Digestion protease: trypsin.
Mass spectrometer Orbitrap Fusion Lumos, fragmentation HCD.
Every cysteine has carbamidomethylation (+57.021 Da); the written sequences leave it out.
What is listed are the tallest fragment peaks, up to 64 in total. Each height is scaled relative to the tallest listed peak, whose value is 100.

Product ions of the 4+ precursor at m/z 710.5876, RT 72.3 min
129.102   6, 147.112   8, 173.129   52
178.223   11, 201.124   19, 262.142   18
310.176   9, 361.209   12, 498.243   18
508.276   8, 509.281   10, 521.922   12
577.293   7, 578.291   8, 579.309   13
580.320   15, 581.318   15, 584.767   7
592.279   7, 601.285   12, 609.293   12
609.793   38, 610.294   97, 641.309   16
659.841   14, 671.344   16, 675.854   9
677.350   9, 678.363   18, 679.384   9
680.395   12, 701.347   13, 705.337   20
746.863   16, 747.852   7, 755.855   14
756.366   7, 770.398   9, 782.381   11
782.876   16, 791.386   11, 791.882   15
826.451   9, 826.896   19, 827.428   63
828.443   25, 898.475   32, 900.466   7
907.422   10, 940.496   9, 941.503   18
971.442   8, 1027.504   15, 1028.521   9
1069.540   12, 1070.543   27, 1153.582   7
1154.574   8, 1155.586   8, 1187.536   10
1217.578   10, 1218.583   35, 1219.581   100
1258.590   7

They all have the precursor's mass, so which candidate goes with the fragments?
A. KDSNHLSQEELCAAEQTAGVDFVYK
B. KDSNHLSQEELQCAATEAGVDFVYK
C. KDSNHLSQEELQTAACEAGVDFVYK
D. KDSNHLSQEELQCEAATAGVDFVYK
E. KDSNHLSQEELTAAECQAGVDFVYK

The answer is KDSNHLSQEELQTAACEAGVDFVYK, option C.

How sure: 99%
Ion assignments: 129.102 is y1-H2O | 147.112 is y1 | 310.176 is y2 | 584.767 is b10²⁺ | 641.309 is b11²⁺ | 671.344 is y5 | 677.350 is b6-H2O | 705.337 is b12²⁺ | 746.863 is b13-H2O²⁺ | 755.855 is b13²⁺ | 770.398 is y6 | 782.381 is b7 | 782.876 is b14-NH3²⁺ | 791.386 is b14²⁺ | 791.882 is b14²⁺+i | 826.896 is b15²⁺ | 827.428 is y7 | 898.475 is y8 | 971.442 is b17²⁺ | 1027.504 is y9 | 1187.536 is y10 | 1258.590 is y11